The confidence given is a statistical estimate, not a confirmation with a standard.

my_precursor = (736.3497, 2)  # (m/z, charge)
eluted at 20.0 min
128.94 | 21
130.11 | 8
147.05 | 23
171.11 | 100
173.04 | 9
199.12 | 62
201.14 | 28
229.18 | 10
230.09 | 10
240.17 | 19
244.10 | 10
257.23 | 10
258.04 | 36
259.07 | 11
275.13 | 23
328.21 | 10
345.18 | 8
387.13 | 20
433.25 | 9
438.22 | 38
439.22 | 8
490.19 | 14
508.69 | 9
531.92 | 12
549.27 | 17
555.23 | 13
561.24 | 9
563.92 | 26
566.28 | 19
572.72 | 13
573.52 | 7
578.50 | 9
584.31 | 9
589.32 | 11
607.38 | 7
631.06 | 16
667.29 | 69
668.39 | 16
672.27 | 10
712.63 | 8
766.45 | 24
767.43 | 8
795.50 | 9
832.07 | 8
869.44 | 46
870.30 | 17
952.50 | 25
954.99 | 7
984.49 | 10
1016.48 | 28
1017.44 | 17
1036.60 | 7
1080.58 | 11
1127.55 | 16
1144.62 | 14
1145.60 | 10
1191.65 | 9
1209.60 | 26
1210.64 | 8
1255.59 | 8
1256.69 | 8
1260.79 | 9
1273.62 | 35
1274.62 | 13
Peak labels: 171.11 a2; 667.29 y5; 199.12 b2; 869.44 y7; 438.22 y3; 258.04 y2-NH3; 1273.62 y10; 1016.48 y8; 766.45 y6; 275.13 y2; 147.05 y1; 566.28 y4; 549.27 y4-NH3; 870.30 y7 13C; 668.39 y5 13C; 1144.62 y9; 1274.62 y10 13C; 572.72 y9++; 328.21 b3; 1145.60 y9 13C; 257.23 y2-H2O; 508.69 y8++; 767.43 y6 13C
Suggested sequence: VVEQM[+15.9949]CVTQYQK, high
Mods: oxidation on M5 | Formula: C62H102N16O21S2 | Mass error: +0.1 ppm | Bond coverage: 10 of 11 | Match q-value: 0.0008 | Order taken from the database: none

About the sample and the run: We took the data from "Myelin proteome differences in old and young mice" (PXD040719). Organism: Mus musculus. Peptides were generated by digestion with trypsin. MS2 spectra: HCD, acquired on Orbitrap Fusion Lumos. Low-resolution MS/MS; allow 0.5 m/z on fragment masses.